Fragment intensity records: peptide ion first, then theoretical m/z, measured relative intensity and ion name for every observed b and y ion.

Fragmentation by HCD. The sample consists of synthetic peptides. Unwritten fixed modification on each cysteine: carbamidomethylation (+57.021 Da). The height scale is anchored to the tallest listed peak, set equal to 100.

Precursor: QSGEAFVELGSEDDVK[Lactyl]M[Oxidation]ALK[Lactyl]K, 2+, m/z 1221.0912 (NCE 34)
147.113   31 = y1;
216.098   44 = b2;
347.229   100 = y2;
531.350   61 = y4;
620.267   30 = b6;
678.385   54 = y5;
878.502   66 = y6;
1423.698   44 = y11;
1480.720   67 = y12;
1593.804   27 = y13

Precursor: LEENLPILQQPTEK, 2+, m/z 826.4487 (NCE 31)
147.113   15 = y1;
243.134   58 = b2;
276.155   3 = y2;
372.177   60 = b3;
422.232   3 = y7++;
474.256   39 = y4;
486.219   28 = b4;
527.301   7 = y9++;
599.304   22 = b5;
602.314   18 = y5;
696.356   14 = b6;
730.373   13 = y6;
843.457   22 = y7;
956.541   7 = y8;
1053.594   100 = y9;
1166.678   5 = y10;
1280.721   1 = y11

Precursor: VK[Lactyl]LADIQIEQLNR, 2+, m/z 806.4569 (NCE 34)
175.119   19 = y1;
289.162   6 = y2;
300.192   78 = b2;
402.246   7 = y3;
413.276   23 = b3;
484.313   3 = b4;
530.305   15 = y4;
599.340   6 = b5;
659.347   19 = y5;
772.431   19 = y6;
900.490   35 = y7;
1013.574   39 = y8;
1128.601   45 = y9;
1199.638   81 = y10;
1312.722   100 = y11;
1512.838   2 = y12

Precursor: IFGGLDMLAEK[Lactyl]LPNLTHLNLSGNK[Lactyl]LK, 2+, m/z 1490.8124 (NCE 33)
603.314   20 = b6;
718.409   22 = y6;
734.354   16 = b7;
945.536   21 = y8;
1620.907   100 = y14

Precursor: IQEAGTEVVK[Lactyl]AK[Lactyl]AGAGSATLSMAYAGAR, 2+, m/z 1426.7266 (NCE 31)
175.119   28 = y1;
242.150   33 = b2;
246.156   7 = y2;
303.178   55 = y3;
371.193   24 = b3;
374.215   79 = y4;
442.230   18 = b4;
499.251   12 = b5;
537.278   50 = y5;
600.299   10 = b6;
608.315   65 = y6;
729.341   21 = b7;
739.356   29 = y7;
826.388   80 = y8;
828.410   54 = b8;
863.433   4 = y18++;
871.452   3 = b17++;
927.478   51 = b9;
939.472   41 = y9;
957.494   7 = b19++;
1040.519   31 = y10;
1111.556   45 = y11;
1127.594   15 = b10;
1158.591   2 = b23++;
1198.589   41 = y12;
1255.610   73 = y13;
1326.647   17 = y14;
1339.671   9 = b27++;
1383.669   100 = y15;
1398.747   8 = b12;
1454.706   86 = y16;
1469.785   9 = b13;
1597.843   2 = b15;
1654.822   67 = y17;
1725.859   44 = y18;
1812.934   1 = b18;
1925.975   27 = y19

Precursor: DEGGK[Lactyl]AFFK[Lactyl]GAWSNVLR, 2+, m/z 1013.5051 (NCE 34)
175.119   21 = y1;
245.077   15 = b2;
288.203   12 = y2;
302.098   6 = b3;
359.120   7 = b4;
387.271   6 = y3;
501.314   7 = y4;
559.236   7 = b5;
588.346   25 = y5;
630.273   5 = b6;
774.426   23 = y6;
777.341   4 = b7;
845.463   16 = y7;
902.484   100 = y8;
924.410   2 = b8;
1102.600   67 = y9;
1249.669   76 = y10;
1396.737   80 = y11;
1467.774   69 = y12;
1667.890   2 = y13;
1724.912   2 = y14;
1781.933   2 = y15